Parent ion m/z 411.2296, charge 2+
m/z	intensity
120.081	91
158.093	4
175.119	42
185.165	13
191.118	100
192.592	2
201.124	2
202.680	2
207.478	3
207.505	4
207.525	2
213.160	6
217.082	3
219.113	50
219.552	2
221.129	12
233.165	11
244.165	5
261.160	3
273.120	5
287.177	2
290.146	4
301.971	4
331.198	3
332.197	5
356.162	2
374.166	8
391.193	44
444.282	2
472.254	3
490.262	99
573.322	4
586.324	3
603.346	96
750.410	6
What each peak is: 175.119 = y1, 290.146 = y2, 391.193 = y3, 490.262 = y4, 603.346 = y5, 750.410 = y6, 219.113 = b2, 332.197 = b3, 158.093 = y1-NH3, 273.120 = y2-NH3, 374.166 = y3-NH3, 472.254 = y4-H2O, 586.324 = y5-NH3, 191.118 = a2, 185.165 = internal IV-CO, 201.124 = internal VT, 213.160 = internal IV, 217.082 = internal TD, 233.165 = internal FI-CO, 261.160 = internal FI, 120.081 = F immonium
ID: AFIVTDR 0.99
Elemental formula: C37H60N10O11
Theoretical neutral mass: 820.4443 Da
Precursor mass error: +0.4 ppm
Bonds covered: 6 of 6
Measured neutral mass: 820.445 Da
Order not fixed by the main ion series: none

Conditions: Digest: trypsin. Setup: Q Exactive, HCD.